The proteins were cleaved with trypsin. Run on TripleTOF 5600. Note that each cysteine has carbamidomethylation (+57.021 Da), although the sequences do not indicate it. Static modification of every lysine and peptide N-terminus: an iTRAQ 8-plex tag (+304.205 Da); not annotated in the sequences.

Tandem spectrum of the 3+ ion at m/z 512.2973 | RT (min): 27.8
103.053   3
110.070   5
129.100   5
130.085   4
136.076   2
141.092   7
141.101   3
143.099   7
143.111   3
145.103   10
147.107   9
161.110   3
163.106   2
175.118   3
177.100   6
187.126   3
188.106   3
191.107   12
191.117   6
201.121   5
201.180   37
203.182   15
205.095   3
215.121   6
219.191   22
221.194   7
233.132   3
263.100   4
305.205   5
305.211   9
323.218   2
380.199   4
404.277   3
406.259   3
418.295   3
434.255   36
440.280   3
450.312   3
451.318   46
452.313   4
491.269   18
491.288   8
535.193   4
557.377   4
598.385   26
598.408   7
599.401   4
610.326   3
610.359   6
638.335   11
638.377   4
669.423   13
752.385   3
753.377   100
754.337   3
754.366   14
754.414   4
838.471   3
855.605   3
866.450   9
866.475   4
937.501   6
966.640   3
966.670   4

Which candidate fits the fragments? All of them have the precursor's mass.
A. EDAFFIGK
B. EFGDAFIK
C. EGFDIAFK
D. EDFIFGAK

Option: C; peptide: EGFDIAFK. Matched b and y ion counts: 2 for A, 4 for B, 9 for C and 2 for D.

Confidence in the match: near certain
Interpreted peaks:
  753.377 b4
  451.318 y1
  434.255 b1
  598.385 y2
  491.269 b2
  669.423 y3
  638.335 b3
  305.211 cleaved tag
  866.450 b5
  937.501 b6
  610.359 a3
  263.100 internal FD
  205.095 internal GF
  406.259 a1